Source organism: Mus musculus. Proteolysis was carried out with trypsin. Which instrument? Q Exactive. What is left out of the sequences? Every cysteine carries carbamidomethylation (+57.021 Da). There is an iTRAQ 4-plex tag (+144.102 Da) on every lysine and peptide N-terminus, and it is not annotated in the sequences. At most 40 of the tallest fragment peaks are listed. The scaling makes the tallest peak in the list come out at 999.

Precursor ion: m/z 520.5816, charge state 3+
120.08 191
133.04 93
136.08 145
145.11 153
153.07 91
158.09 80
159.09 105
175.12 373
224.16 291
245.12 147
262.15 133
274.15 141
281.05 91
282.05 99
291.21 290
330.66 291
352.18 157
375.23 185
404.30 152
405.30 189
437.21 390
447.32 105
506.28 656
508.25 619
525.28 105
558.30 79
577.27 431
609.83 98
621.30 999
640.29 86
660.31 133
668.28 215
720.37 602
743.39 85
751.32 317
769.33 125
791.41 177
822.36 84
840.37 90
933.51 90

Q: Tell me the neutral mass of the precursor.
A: The calculation (m/z − 1.00728) × 3 returns 1558.723 Da.

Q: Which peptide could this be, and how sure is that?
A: EYACTAVDMISR
Match confidence: 0.99

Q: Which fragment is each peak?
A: 175.12 y1 +R; 262.15 y2 +S; 375.23 y3 +I; 506.28 y4 +M; 621.30 y5 +D; 720.37 y6 +V; 791.41 y7 +A; 274.15 b1 +E; 437.21 b2 +Y; 508.25 b3 +A; 668.28 b4 +C; 769.33 b5 +T; 840.37 b6 +A; 158.09 y1-17; 245.12 y2-17; 352.18 y6-17(2+); 751.32 b5-18; 822.36 b6-18; 640.29 a4; 133.04 Imm-C(cam); 136.08 Imm-Y; 145.11 cleaved tag

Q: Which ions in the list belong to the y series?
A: y1, y2, y3, y4, y5, y6 and y7.